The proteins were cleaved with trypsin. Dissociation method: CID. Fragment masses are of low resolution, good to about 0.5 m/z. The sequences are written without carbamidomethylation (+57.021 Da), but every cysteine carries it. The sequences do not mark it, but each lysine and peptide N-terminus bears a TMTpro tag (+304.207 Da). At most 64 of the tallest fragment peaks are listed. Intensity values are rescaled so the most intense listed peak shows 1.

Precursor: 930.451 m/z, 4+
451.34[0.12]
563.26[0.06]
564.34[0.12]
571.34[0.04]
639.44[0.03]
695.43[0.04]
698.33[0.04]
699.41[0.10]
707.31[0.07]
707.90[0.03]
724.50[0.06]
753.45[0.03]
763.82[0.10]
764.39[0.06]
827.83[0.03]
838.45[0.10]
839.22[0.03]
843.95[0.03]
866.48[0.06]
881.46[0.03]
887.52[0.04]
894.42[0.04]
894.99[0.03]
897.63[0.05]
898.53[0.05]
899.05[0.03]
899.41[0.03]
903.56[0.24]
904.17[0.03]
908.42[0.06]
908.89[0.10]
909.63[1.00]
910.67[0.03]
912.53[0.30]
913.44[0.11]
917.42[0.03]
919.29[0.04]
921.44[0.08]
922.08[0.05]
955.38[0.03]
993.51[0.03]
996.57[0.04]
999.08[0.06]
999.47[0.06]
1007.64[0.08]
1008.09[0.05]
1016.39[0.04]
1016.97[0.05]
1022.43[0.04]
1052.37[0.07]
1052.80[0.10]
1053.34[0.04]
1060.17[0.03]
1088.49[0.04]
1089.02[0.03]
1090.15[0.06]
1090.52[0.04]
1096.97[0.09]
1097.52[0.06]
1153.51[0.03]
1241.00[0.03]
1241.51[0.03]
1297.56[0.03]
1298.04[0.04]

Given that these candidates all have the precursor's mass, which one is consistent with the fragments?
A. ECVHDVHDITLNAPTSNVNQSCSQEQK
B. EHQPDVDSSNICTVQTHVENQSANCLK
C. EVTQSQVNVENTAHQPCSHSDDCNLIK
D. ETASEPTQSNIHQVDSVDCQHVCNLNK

B, EHQPDVDSSNICTVQTHVENQSANCLK. Matched ions (b and y): 4 for A, 28 for B, 8 for C and 9 for D.

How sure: near certain
What each peak is:
451.34 → y1
564.34 → y2
571.34 → b2
699.41 → b3
724.50 → y3
838.45 → y4
908.89 → b21³⁺ or y13-NH3²⁺
909.63 → y5
910.67 → y5 M+1
996.57 → y6
1052.80 → b25³⁺
1096.97 → y16²⁺